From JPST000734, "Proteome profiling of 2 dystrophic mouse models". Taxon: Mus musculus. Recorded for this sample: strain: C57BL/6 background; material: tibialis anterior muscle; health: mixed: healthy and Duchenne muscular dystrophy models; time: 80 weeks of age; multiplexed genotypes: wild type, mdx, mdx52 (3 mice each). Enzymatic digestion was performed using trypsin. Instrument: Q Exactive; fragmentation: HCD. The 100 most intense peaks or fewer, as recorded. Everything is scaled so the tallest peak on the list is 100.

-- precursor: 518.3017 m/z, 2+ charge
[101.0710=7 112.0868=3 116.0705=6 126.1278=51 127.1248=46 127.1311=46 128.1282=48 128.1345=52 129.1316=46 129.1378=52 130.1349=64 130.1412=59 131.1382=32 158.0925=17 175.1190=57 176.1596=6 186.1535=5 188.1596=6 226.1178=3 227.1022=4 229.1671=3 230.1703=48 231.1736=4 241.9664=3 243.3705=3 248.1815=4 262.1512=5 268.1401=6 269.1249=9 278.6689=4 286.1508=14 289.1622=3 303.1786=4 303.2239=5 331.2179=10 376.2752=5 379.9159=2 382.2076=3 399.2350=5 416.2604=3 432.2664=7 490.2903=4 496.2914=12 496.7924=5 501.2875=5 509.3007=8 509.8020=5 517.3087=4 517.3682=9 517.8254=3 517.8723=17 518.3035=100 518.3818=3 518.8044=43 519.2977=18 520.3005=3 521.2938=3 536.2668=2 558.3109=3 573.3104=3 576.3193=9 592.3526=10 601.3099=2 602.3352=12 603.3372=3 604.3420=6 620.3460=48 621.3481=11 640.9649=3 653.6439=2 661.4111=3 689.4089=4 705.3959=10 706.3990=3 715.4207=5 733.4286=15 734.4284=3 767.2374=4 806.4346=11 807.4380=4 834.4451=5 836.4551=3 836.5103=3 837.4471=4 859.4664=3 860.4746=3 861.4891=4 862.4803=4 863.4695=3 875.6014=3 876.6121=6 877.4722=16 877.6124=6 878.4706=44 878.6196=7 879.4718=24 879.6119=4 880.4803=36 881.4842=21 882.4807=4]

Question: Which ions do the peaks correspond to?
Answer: 101.0710 -> imm Q, 112.0868 -> imm R-NH3, 126.1278 -> reporter ion, 127.1248 -> reporter ion, 127.1311 -> reporter ion, 128.1282 -> reporter ion, 128.1345 -> reporter ion, 129.1316 -> reporter ion, 129.1378 -> reporter ion, 130.1349 -> reporter ion, 130.1412 -> reporter ion, 131.1382 -> reporter ion, 158.0925 -> y1-NH3, 175.1190 -> y1, 230.1703 -> cleaved tag, 231.1736 -> cleaved tag 13C, 286.1508 -> y2-NH3, 303.1786 -> y2, 303.2239 -> a1, 331.2179 -> b1, 399.2350 -> y3-NH3, 416.2604 -> y3, 432.2664 -> b2, 501.2875 -> b3-H2O, 509.3007 -> prec-H2O²⁺, 509.8020 -> prec-H2O²⁺ 13C, 518.3035 -> prec²⁺, 518.8044 -> prec²⁺ 13C, 519.2977 -> prec²⁺ 13C2, 592.3526 -> a4, 602.3352 -> b4-H2O, 603.3372 -> b4-H2O 13C, 604.3420 -> y5, 620.3460 -> b4, 621.3481 -> b4 13C, 705.3959 -> y6, 706.3990 -> y6 13C, 715.4207 -> b5-H2O, 733.4286 -> b5, 734.4284 -> b5 13C, 861.4891 -> b6, 862.4803 -> b6 13C, 863.4695 -> b6 13C2

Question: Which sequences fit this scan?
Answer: [TMT6plex]-TTSTLQR [99%]